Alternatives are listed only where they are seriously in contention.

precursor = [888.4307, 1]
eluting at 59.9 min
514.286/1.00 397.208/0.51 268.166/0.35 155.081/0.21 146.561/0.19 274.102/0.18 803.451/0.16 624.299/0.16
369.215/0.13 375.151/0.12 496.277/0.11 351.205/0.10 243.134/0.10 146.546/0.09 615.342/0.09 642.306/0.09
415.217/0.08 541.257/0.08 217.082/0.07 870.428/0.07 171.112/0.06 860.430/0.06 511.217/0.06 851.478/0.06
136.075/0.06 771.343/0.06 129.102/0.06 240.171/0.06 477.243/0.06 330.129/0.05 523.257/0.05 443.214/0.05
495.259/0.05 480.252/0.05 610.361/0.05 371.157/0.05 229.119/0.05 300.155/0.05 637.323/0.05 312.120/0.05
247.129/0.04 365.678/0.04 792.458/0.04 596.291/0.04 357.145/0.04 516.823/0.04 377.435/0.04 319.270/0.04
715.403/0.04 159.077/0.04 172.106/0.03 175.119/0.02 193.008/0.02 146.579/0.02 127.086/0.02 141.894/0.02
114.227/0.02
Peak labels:
b2	159.08
y2-H2O	229.12
y2	247.13
internal-PGL	268.17
b3	274.10
internal-GLE	300.16
b4-H2O	357.15
internal-TPGL	369.22
internal-GDTP	371.16
b4	375.15
internal-PGLE	397.21
y5-H2O	496.28
b6-H2O	511.22
y5	514.29
y6	615.34
b7-H2O	624.30
b7	642.31
b8	771.34
precursor-H2O	870.43
Proposed peptides: {"TGDTPGLEV": "almost certain, 99%"}
Modifications: none | Formula: C37H61N9O16 | Theoretical neutral mass: 887.4236 Da | Precursor error: -0.2 ppm | Intensity explained: 57% | Protein: Zinc finger C3HC-type protein 1 (ZC3HC1, Q86WB0) | Protein's organism: Homo sapiens | Measured neutral mass: 887.423 Da | Order not fixed by the main ion series: T1-G2, P5-L7

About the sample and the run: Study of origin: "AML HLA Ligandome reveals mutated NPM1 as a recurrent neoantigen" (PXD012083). Material from Homo sapiens was analysed. The study profiles HLA class I and class II (HLA-DR) ligandomes of primary acute myeloid leukemia tumor samples and two AML cell lines to look for endogenous neoantigens from recurrent shared mutations such as NPM1. Thirteen patient PBMC samples were each measured three times with complementary acquisition methods on an Orbitrap Elite, and the cell lines were measured on a Fusion Lumos. The sample: clinical group: acute myeloid leukemia; extract: HLA-bound peptides (immunoprecipitation). Prep note: protease digestion skipped. Fragmentation = HCD.